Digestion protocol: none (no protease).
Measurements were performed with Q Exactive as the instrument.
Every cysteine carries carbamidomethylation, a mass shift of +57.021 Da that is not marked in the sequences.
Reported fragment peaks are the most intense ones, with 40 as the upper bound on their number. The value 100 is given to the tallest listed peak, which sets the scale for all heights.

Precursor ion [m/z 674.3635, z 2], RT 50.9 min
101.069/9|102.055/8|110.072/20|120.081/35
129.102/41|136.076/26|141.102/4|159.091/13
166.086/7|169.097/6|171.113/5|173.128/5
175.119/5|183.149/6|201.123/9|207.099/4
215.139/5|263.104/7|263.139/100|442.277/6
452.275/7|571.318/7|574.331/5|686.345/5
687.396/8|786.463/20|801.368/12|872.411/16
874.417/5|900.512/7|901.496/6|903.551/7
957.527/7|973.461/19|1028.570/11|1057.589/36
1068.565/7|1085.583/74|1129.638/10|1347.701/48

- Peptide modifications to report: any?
  No modifications to list.

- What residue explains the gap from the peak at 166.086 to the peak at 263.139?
  Gap of 97.053 observed, consistent with residue mass 97.053 for proline (P).

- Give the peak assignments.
  166.086: y1; 263.139: y2; 171.113: b2; 687.396: b6; 786.463: b7; 900.512: b8; 957.527: b9; 1085.583: b10; 1068.565: b10-NH3; 1057.589: a10; 101.069: Imm-Q; 120.081: Imm-F

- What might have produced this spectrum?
  1. VAFRNVVNGQPF	0.99

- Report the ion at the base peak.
  The signal at m/z 263.139 corresponds to y2, namely the last 2 residues (PF), charge 1+.

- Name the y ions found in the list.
  y1 and y2.

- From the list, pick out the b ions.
  b2, b6, b7, b8, b9 and b10.

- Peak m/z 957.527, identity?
  The ion observed at m/z 957.527 is b9. It represents the first 9 residues (VAFRNVVNG), charge 1+.